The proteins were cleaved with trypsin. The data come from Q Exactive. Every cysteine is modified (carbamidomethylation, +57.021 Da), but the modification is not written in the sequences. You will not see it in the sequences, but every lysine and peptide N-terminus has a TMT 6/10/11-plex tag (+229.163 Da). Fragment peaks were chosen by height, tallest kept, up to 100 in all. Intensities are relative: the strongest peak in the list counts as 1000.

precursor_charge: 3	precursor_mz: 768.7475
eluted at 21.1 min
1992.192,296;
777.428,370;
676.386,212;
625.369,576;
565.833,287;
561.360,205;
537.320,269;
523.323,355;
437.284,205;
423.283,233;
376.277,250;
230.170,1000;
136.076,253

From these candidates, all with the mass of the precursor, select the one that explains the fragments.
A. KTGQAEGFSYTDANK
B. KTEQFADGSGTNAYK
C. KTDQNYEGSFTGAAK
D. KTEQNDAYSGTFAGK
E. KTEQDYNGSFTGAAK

Best fit: A
Count the b and y ions that match: 7 for A, 1 for B, 1 for C, 1 for D and 1 for E.

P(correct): 99%
Fragment ions: {"cleaved tag": 230.170, "y5": 777.428, "b7++": 565.833, "b6++": 537.320, "immonium Y": 136.076, "y1": 376.277, "y4": 676.386, "b4++": 437.284, "y3": 561.360}